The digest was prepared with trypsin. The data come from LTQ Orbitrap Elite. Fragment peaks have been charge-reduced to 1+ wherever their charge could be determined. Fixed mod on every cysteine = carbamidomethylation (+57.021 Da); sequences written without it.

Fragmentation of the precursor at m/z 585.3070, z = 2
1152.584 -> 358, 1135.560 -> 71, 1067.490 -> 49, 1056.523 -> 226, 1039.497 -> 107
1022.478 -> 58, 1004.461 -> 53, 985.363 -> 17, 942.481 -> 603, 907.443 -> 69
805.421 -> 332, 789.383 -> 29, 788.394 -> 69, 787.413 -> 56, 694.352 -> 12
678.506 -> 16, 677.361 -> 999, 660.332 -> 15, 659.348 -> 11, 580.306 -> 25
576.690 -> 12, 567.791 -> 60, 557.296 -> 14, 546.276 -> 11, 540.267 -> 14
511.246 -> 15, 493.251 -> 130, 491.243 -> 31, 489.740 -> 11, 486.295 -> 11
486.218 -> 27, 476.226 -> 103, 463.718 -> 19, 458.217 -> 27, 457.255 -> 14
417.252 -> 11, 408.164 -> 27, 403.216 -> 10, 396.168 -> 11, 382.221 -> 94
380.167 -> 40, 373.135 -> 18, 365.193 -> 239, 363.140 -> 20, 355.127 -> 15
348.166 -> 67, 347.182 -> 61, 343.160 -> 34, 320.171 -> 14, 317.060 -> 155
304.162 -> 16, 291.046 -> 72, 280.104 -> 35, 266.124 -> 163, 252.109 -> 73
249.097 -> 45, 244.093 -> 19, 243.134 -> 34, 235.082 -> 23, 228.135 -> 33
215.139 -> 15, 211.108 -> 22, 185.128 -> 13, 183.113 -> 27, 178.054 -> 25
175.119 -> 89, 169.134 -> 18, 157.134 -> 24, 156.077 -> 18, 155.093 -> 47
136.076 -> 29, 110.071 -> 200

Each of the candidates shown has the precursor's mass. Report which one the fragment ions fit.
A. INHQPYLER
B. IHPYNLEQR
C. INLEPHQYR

Option A, INHQPYLER.

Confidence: 0.99
Peak annotations: y1 = 175.12 | y2 = 304.16 | y4 = 580.31 | y5 = 677.36 | y6 = 805.42 | y6^2 = 403.22 | y7 = 942.48 | y8 = 1056.52 | b2 = 228.14 | b3 = 365.19 | b4 = 493.25 | y5-H2O = 659.35 | y5-NH3 = 660.33 | y6-H2O = 787.41 | y6-NH3 = 788.39 | y8-NH3 = 1039.50 | b2-NH3 = 211.11 | b3-H2O = 347.18 | b3-NH3 = 348.17 | b4-NH3 = 476.23 | b8-NH3^2 = 489.74 | int. LE-CO = 215.14 | int. LE = 243.13 | int. NH = 252.11 | int. HQ = 266.12 | int. NHQ = 380.17 | H immonium = 110.07 | Y immonium = 136.08